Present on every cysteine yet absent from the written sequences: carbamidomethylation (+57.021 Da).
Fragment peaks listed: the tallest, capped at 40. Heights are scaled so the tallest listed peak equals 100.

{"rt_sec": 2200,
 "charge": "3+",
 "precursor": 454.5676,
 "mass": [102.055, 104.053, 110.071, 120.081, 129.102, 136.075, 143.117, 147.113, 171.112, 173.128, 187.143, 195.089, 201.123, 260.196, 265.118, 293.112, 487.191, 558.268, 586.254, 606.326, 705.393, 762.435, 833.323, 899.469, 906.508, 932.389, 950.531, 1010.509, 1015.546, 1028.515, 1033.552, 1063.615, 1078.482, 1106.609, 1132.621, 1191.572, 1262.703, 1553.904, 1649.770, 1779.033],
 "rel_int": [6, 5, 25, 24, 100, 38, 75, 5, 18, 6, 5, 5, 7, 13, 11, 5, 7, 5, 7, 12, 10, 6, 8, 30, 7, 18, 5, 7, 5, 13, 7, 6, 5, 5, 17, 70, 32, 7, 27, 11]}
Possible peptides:
  AVYEGHVSCVKL: 99%
Precursor mass error: +0.0 ppm; Share of listed intensity explained: 51%; Bond coverage: 6 of 11; Protein match: Myotrophin (Mtpn, P62774); Taxon: Mus musculus; Observed mass: 1360.681 Da; Order not shown by the fragments: A1-V2, G5-H6, S8-V10, K11-L12
What each peak is: 143.117 a2; 1191.572 y10; 136.075 imm(Y); 899.469 y8; 110.071 imm(H); 171.112 b2; 260.196 y2; 1028.515 y9; 606.326 y5; 265.118 int(YE-28); 705.393 y6; 1010.509 y9-18; 487.191 int(YEGH); 102.055 imm(E); 293.112 int(YE); 195.089 int(GH)

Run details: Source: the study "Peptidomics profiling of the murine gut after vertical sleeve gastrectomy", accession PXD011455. Sample: Mus musculus. Recorded for this sample: extract: 80% acetonitrile supernatant, HLB solid phase extraction, reduced and alkylated peptides. Which protease was used? None; the peptides were measured undigested. The instrument used was Q Exactive.